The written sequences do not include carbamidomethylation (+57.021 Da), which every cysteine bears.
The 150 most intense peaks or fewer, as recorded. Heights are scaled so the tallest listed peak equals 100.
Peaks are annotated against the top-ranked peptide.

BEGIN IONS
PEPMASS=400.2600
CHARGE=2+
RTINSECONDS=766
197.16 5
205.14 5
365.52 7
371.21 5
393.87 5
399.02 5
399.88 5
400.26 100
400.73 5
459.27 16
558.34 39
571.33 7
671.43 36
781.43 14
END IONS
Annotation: 459.27 (y4), 558.34 (y5 +V), 671.43 (y6 +L), 371.21 (y3-NH3), 400.26 (precursor++)
Top candidate: KLVANVR
Confidence in the match: secure, 99%
Also possible: nothing close
Modifications: none; Molecular formula: C35H66N12O9; Theoretical neutral mass: 798.5076 Da; Error: -2.7 ppm; Matched intensity: 78%; Backbone bonds with an ion: 3 of 6; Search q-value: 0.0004; Protein match: Long-chain fatty acid transport protein 5 (Slc27a5, Q4LDG0); Residues: 517-523; Order not fixed by the main ion series: A4-R7

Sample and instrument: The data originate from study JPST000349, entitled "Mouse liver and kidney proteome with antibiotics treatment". Sample from Mus musculus. Protein digestion was performed with trypsin. Acquisition was done on TripleTOF 5600.